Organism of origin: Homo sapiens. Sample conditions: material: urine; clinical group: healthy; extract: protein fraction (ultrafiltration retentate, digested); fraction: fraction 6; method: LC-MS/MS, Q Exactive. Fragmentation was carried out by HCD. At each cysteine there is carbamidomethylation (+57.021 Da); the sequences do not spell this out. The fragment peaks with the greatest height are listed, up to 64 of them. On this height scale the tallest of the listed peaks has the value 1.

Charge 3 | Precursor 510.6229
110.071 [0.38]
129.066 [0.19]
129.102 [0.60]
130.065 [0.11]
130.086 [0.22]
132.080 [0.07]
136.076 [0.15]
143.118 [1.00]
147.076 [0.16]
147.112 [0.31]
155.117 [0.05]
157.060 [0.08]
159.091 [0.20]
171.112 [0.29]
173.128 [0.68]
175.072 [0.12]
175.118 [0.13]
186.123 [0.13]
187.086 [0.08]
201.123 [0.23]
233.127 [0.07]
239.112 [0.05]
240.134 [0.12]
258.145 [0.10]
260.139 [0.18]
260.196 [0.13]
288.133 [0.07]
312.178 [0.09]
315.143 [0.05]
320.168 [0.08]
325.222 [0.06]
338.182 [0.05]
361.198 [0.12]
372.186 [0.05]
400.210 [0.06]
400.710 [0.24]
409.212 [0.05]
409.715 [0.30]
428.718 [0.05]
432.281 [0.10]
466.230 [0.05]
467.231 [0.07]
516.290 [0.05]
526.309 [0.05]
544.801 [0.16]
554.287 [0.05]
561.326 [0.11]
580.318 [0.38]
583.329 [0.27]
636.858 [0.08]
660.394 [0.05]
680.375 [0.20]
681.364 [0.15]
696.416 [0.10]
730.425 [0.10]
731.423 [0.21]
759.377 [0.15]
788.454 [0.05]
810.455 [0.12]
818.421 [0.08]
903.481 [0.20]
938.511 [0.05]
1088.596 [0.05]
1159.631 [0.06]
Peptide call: GLSLAGKDQVETALK
Probability correct: 0.99
Modifications: none | Precursor error: +0.5 ppm | Matched intensity: 43% | Protein match: Lymphatic vessel endothelial hyaluronic acid receptor 1 (LYVE1, Q9Y5Y7) | Residues: 65-79
Labelled peaks:
110.071 [0.38] = ?
129.066 [0.19] = ?
129.102 [0.60] = y1-H2O
130.065 [0.11] = ?
130.086 [0.22] = y1-NH3
132.080 [0.07] = ?
136.076 [0.15] = ?
143.118 [1.00] = a2
147.076 [0.16] = ?
147.112 [0.31] = y1
155.117 [0.05] = ?
157.060 [0.08] = ?
159.091 [0.20] = ?
171.112 [0.29] = b2
173.128 [0.68] = ?
175.072 [0.12] = ?
175.118 [0.13] = ?
186.123 [0.13] = ?
187.086 [0.08] = ?
201.123 [0.23] = ?
233.127 [0.07] = ?
239.112 [0.05] = ?
240.134 [0.12] = b3-H2O
258.145 [0.10] = b3
260.139 [0.18] = ?
260.196 [0.13] = y2
288.133 [0.07] = ?
312.178 [0.09] = ?
315.143 [0.05] = ?
320.168 [0.08] = ?
325.222 [0.06] = ?
338.182 [0.05] = ?
361.198 [0.12] = ?
372.186 [0.05] = internal-KDQ
400.210 [0.06] = ?
400.710 [0.24] = ?
409.212 [0.05] = ?
409.715 [0.30] = ?
428.718 [0.05] = ?
432.281 [0.10] = y4
466.230 [0.05] = ?
467.231 [0.07] = ?
516.290 [0.05] = y9²⁺
526.309 [0.05] = ?
544.801 [0.16] = y10²⁺
554.287 [0.05] = ?
561.326 [0.11] = y5
580.318 [0.38] = y11²⁺
583.329 [0.27] = ?
636.858 [0.08] = y12²⁺
660.394 [0.05] = y6
680.375 [0.20] = y13²⁺
681.364 [0.15] = ?
696.416 [0.10] = ?
730.425 [0.10] = ?
731.423 [0.21] = ?
759.377 [0.15] = ?
788.454 [0.05] = y7
810.455 [0.12] = ?
818.421 [0.08] = ?
903.481 [0.20] = y8
938.511 [0.05] = ?
1088.596 [0.05] = y10
1159.631 [0.06] = y11